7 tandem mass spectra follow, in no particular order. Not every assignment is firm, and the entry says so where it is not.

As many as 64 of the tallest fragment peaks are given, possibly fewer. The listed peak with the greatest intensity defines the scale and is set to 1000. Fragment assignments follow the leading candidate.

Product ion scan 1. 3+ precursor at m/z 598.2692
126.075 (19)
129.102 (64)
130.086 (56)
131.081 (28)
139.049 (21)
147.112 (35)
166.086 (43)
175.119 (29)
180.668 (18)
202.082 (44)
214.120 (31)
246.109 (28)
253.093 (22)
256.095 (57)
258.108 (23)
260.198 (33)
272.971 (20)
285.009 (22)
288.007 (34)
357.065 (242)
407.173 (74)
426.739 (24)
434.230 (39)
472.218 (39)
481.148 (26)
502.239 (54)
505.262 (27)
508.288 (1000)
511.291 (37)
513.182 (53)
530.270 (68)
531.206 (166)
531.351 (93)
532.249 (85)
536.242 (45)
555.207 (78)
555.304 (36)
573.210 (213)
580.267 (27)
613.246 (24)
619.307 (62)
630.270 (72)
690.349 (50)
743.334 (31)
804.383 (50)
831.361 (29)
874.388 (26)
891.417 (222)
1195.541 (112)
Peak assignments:
- 147.112: y1
- 434.230: y4
- 505.262: y5
- 619.307: y6
- 690.349: y7
- 804.383: y8
- 891.417: y9
- 531.206: b4
- 630.270: b5
- 831.361: b7
- 129.102: y1-H2O
- 130.086: y1-NH3
- 874.388: y9-NH3
- 256.095: b2-H2O
- 613.246: b5-NH3
- 246.109: a2
Leading candidate: [Carbamidomethyl]-SEQEVNSASNANAGTEK (60%); SE[Carbamidomethyl]QEVNSASNANAGTEK (10%)

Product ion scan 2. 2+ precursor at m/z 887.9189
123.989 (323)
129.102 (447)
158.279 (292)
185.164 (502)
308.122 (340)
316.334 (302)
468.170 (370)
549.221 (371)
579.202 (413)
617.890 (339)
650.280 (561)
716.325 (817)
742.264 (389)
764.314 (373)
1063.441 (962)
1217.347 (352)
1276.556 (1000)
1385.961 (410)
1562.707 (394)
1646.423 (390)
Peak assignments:
- 549.221: y4
- 650.280: y5
- 764.314: y6
- 1063.441: y9
- 1276.556: y12
- 1562.707: y15
- 185.164: a2
Leading candidate: IVTANGGVNNANTSDD[Carbamidomethyl]R (20%); IVTANGGVNNANTSD[Carbamidomethyl]DR (20%)

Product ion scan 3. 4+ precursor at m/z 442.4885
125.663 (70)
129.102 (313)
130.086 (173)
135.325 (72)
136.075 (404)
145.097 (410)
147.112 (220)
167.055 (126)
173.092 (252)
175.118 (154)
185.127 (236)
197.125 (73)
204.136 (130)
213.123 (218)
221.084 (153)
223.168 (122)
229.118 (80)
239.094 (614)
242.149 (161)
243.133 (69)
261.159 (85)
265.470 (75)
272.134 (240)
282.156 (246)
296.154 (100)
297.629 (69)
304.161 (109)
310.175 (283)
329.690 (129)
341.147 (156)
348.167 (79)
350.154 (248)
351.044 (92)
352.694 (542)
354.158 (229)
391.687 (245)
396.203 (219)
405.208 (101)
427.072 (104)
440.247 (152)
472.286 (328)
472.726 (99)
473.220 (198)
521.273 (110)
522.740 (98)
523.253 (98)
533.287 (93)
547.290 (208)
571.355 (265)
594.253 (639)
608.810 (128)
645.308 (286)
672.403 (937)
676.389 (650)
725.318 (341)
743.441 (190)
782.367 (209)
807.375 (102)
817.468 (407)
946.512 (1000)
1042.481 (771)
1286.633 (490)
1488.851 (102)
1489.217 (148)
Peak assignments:
- 175.118: y1
- 304.161: y2
- 645.308: y4
- 782.367: y5
- 391.687: y5^2
- 473.220: y6^2
- 1042.481: y7
- 348.167: y7^3
- 242.149: b2
- 136.075: imm Y
Leading candidate: IQISALVPYHFH[Carbamidomethyl]ER (70%)

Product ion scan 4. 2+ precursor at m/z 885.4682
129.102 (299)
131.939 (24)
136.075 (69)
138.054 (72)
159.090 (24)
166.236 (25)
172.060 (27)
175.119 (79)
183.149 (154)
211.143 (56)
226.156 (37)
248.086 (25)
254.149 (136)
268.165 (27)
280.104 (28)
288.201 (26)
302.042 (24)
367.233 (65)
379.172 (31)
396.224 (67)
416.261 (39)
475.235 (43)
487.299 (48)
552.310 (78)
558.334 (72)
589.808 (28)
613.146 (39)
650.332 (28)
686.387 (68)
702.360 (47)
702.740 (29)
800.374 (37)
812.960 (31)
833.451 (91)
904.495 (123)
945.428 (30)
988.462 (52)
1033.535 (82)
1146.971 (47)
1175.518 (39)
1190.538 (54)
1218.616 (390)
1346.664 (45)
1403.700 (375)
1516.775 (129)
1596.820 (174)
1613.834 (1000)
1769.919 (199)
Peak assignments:
- 175.119: y1
- 288.201: y2
- 416.261: y3
- 487.299: y4
- 558.334: y5
- 686.387: y6
- 833.451: y7
- 904.495: y8
- 1033.535: y9
- 1218.616: y11
- 1346.664: y12
- 1403.700: y13
- 702.360: y13^2
- 1516.775: y14
- 1613.834: y15
- 254.149: b2
- 367.233: b3
- 552.310: b5
- 1596.820: y15-NH3
- 129.102: a1
- 226.156: a2
- 1769.919: prec
- 183.149: internal-PI-CO
- 211.143: internal-PI
- 268.165: internal-PIG
- 396.224: internal-PIGQ
Leading candidate: [Carbamidomethyl]-VPIGQGQEAFQAAQLR (85%)

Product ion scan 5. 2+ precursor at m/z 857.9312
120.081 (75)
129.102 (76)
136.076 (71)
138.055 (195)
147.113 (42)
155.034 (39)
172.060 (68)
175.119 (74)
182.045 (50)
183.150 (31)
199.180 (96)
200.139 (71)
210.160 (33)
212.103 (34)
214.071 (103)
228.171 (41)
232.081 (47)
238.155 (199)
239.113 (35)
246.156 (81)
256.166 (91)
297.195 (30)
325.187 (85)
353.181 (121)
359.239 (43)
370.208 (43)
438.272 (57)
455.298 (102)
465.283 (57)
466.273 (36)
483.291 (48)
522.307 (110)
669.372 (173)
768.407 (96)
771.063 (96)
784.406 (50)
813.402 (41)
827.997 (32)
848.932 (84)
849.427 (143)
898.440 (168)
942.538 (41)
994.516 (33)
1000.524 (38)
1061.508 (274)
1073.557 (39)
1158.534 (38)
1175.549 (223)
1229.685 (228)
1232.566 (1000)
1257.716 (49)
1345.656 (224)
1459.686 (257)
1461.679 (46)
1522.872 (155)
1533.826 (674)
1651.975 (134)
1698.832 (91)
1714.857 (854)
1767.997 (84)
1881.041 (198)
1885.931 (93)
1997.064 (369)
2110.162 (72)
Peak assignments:
- 175.119: y1
- 246.156: y2
- 359.239: y3
- 522.307: y4
- 669.372: y5
- 784.406: y6
- 898.440: y7
- 1061.508: y8
- 1175.549: y9
- 1232.566: y10
- 1345.656: y11
- 1459.686: y12
- 256.166: b2
- 370.208: b3
- 483.291: b4
- 1158.534: y9-NH3
- 238.155: b2-H2O
- 353.181: b3-NH3
- 465.283: b4-H2O
- 466.273: b4-NH3
- 129.102: a1
- 228.171: a2
- 455.298: a4
- 848.932: prec-H2O^2
- 849.427: prec-NH3^2
- 1714.857: prec
- 120.081: imm F
- 136.076: imm Y
Leading candidate: [Formyl]-KVNLGNYNDFYIAR (60%); K[Formyl]VNLGNYNDFYIAR (20%)

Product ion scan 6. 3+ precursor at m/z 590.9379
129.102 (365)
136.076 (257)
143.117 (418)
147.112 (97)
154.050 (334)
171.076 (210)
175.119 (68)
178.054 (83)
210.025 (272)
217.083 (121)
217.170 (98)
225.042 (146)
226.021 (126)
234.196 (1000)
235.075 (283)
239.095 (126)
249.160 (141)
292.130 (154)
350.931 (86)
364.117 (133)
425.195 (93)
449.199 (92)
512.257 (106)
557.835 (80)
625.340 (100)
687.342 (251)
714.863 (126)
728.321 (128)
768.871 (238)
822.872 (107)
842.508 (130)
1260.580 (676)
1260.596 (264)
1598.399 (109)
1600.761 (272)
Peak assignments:
- 147.112: y1
- 1260.580: y10
- 687.342: y11^2
- 768.871: y12^2
- 235.075: b2
- 129.102: y1-H2O
- 171.076: b2-CH4SO
- 292.130: internal-GYA
- 136.076: imm Y
Leading candidate: SM[Oxidation]YIGYAYD[Carbamidomethyl]RETTK (20%); SM[Oxidation]YIGYAYDRE[Carbamidomethyl]TTK (15%)

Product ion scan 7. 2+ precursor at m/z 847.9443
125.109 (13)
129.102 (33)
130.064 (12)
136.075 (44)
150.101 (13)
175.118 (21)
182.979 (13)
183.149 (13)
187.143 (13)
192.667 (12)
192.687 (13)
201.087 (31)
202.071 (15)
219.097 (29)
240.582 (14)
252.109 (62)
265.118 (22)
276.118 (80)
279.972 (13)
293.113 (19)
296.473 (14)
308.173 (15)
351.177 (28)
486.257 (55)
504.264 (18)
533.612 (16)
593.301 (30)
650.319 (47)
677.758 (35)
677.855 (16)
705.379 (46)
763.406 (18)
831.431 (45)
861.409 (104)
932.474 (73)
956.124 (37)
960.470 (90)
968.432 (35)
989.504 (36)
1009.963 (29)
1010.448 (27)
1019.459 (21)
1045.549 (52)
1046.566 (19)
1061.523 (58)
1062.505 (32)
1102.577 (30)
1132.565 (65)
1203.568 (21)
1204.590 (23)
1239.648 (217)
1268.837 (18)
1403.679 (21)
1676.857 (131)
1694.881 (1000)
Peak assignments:
- 175.118: y1
- 831.431: y7
- 932.474: y8
- 1045.549: y9
- 1239.648: y10
- 705.379: y12^2
- 650.319: b6
- 763.406: b7
- 1403.679: b13-H2O
- 129.102: a2
- 1694.881: prec
Leading candidate: VGEGIH[Carbamidomethyl]LTLNENSVR (40%)

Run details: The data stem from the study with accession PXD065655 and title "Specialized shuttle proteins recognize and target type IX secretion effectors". Sample species: Flavobacterium johnsoniae. Protease used: trypsin. Tandem mass spectra were obtained on Q Exactive Plus. Charge deconvolution was applied to those fragments whose charge was readable.